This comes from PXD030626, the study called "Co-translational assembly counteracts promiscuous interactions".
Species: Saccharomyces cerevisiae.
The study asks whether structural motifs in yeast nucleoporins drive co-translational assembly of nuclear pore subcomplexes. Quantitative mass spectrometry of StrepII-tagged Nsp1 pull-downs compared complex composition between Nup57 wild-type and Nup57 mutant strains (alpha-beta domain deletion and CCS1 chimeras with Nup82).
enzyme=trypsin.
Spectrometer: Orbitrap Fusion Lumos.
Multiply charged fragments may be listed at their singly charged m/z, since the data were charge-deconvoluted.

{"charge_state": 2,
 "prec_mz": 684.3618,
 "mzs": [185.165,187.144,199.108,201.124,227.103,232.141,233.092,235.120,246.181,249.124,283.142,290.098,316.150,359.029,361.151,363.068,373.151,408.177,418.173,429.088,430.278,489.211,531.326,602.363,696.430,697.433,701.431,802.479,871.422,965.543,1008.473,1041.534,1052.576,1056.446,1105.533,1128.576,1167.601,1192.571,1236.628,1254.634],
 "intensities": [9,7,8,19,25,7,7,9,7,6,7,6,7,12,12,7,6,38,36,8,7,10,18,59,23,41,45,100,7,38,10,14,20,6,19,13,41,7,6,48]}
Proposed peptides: {"ISDSYTVATVVGR": "99%"}
Modifications: none
Elemental formula: C59H98N16O21
Mass error: -0.1 ppm
Bond coverage: 10 of 12
From protein: Cleavage factor two protein 2 (CFT2, Q12102)
Position in protein: 740-752
Species: Saccharomyces cerevisiae
Precursor neutral mass: 1366.709 Da
Residues the ladder does not order: G12-R13
Labelled peaks:
mz,ion
201.124,b2
232.141,y2
290.098,SDS internal
316.150,b3
430.278,y4
531.326,y5
602.363,y6
701.431,y7
802.479,y8
965.543,y9
1052.576,y10
1167.601,y11
1236.628,y12-H2O
1254.634,y12